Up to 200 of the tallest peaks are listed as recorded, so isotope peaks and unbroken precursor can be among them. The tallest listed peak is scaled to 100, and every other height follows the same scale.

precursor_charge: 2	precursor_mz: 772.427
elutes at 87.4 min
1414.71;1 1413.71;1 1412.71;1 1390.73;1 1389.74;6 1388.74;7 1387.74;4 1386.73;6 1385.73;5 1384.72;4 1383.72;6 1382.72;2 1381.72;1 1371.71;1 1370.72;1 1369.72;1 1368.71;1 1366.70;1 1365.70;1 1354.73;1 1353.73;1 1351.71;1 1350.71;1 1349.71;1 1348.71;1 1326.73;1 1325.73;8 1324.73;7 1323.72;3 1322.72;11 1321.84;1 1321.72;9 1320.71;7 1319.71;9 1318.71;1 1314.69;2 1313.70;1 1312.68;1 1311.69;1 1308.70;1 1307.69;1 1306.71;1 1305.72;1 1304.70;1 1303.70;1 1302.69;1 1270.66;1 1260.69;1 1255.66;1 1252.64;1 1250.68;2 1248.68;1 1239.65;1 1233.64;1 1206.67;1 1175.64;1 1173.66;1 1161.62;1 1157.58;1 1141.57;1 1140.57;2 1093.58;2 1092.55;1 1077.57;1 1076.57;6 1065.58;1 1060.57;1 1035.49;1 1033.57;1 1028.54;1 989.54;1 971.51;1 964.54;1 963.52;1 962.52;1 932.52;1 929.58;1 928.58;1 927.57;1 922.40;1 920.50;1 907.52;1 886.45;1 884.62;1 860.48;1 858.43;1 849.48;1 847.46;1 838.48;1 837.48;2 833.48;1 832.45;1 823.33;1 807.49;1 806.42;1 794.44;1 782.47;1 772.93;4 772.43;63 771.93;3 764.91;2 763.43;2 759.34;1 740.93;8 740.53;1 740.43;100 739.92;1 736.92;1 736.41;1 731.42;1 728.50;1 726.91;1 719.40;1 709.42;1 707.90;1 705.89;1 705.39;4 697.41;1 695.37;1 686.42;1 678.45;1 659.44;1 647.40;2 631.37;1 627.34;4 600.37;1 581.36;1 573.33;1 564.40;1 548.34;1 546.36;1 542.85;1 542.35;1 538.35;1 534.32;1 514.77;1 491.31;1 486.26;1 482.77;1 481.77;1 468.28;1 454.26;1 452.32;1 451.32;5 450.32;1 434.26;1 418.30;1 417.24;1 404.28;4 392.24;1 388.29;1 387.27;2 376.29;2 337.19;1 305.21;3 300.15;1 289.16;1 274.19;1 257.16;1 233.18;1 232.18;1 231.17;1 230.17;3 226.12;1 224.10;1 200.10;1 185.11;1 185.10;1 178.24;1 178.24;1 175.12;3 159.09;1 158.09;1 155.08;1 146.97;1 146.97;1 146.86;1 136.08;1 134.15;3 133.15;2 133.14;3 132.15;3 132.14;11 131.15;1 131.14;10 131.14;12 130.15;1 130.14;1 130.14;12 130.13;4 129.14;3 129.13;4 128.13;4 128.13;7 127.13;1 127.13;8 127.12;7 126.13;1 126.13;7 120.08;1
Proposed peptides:
  [+304.2071]-VSGM[+15.9949]YLGELVR - possible, 60%
  something else - possible, 40%
Peaks accounted for:
175.12 → y1
274.19 → y2
387.27 → y3
573.33 → y5
686.42 → y6
849.48 → y7
1140.57 → y10
404.28 → b1
491.31 → b2
548.34 → b3
695.37 → b4
858.43 → b5
971.51 → b6
1028.54 → b7
1157.58 → b8
1270.66 → b9
1369.72 → b10
158.09 → y1-NH3
257.16 → y2-NH3
832.45 → y7-NH3
932.52 → y8-CH4SO
989.54 → y9-CH4SO
1076.57 → y10-CH4SO
631.37 → b4-CH4SO
794.44 → b5-CH4SO
907.52 → b6-CH4SO
964.54 → b7-CH4SO
1093.58 → b8-CH4SO
1206.67 → b9-CH4SO
376.29 → a1
740.43 → precursor-CH4SO++
763.43 → precursor-H2O++
772.43 → precursor++
136.08 → Imm-Y
305.21 → cleaved tag
126.13 → reporter ion
126.13 → reporter ion
127.12 → reporter ion
127.13 → reporter ion
127.13 → reporter ion
128.13 → reporter ion
128.13 → reporter ion
129.13 → reporter ion
129.14 → reporter ion
130.13 → reporter ion
130.14 → reporter ion
130.14 → reporter ion
130.15 → reporter ion
131.14 → reporter ion
131.14 → reporter ion
131.15 → reporter ion
132.14 → reporter ion
132.15 → reporter ion
133.14 → reporter ion
133.15 → reporter ion
134.15 → reporter ion
740.93 → precursor-CH4SO++ M+1
772.93 → precursor++ M+1
1077.57 → y10-CH4SO M+1
1141.57 → y10 M+1
1370.72 → b10 M+1

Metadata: Sample from Homo sapiens. Recorded for this sample: strain: GSC456; material: glioblastoma stem cells; health: glioblastoma; fraction: 04. The protease here was trypsin. Data were collected with HCD fragmentation on Orbitrap Fusion Lumos.